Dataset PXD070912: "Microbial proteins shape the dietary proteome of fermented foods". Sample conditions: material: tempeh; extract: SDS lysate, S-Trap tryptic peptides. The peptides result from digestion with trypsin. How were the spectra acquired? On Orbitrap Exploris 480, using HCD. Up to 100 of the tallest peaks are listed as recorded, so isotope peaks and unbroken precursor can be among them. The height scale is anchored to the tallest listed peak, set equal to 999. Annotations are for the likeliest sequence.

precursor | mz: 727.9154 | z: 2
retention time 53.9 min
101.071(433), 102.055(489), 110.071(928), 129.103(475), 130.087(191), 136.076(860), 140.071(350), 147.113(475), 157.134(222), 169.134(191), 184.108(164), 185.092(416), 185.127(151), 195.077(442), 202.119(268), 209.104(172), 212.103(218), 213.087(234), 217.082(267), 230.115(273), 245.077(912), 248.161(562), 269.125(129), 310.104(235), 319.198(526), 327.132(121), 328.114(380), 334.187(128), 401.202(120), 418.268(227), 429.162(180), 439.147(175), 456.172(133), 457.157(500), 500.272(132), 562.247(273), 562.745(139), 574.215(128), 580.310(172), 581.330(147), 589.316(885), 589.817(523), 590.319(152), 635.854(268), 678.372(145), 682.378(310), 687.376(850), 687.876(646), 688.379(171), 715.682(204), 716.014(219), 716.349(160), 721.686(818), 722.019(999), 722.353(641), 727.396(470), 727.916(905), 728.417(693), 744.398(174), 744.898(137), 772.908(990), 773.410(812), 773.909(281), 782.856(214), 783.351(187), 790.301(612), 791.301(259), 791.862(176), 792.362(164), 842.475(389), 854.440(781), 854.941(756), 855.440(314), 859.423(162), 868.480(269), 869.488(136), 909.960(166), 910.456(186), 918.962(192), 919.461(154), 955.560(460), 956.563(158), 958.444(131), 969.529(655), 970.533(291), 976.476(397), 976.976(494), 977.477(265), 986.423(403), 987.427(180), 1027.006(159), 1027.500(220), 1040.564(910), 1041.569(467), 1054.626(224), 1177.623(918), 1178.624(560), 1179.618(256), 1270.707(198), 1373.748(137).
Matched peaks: 147.113 -> y1; 842.475 -> y7; 955.560 -> y8; 1054.626 -> y9; 1270.707 -> y11; 635.854 -> y11^2; 185.127 -> b2; 401.202 -> b4; 500.272 -> b5; 129.103 -> y1-H2O; 130.087 -> y1-NH3; 682.378 -> b7-H2O; 157.134 -> a2; 727.916 -> prec^2; 102.055 -> E immonium; 110.071 -> H immonium; 728.417 -> prec^2 iso1; 956.563 -> y8 iso1
Best candidate: ALSEVISETLHKK, fairly confident, 90%
Calculated mass: 1453.8140 Da | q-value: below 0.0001 | Stretches of unproven order: A1-L2, S3-E4, S7-K12
Probably co-isolated: QTDEYGNPVHATSVTYVATK [z=3] - 230.115 -> b2; 248.161 -> y2; 319.198 -> y3; 418.268 -> y4; 581.330 -> y5; 868.480 -> y8; 969.529 -> y9; 1040.564 -> y10; 1177.623 -> y11; 1373.748 -> y13